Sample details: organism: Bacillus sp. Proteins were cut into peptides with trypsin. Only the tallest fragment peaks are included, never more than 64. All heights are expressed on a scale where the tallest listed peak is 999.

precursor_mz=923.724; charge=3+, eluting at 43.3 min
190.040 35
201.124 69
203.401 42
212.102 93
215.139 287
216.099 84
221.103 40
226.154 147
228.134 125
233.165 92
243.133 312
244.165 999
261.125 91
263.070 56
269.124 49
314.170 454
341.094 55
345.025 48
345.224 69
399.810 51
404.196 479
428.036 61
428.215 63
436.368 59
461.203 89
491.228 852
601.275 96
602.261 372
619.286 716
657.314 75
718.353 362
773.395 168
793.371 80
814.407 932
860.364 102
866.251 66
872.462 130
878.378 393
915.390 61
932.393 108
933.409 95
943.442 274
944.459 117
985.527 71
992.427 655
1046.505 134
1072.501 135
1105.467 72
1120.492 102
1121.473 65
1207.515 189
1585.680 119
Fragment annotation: y2 +PK 244.165, y3 +C(cam) 404.196, y4 +S 491.228, y5 +Q 619.286, y6 +V 718.353, y7 +C(cam) 878.378, y8 +N 992.427, y9 +Q 1120.492, y10 +S 1207.515, b2 +LE 243.133, b3 +A 314.170, b9 932.393, y2-H2O 226.154, y5-H2O 601.275, y5-NH3 602.261, y7-H2O 860.364, b16-CH4SO 1585.680, a2 215.139, internal SQ 216.099, internal VQ 228.134, internal LM(ox) 261.125, internal M(ox)D 263.070, internal EALM(ox) 461.203
ID: LEALM(ox)DEGGLADC(cam)GNSQNC(cam)VQSC(cam)PK [confident]
Modified residues: oxidation on M5, carbamidomethylation on C13, carbamidomethylation on C19 and carbamidomethylation on C23
Molecular formula: C108H177N33O44S4
Theoretical neutral mass: 2768.1510 Da
Explained intensity: 69%
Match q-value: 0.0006
Residues the ladder does not order: L1-E2, L4-G9, L10-N15, P24-K25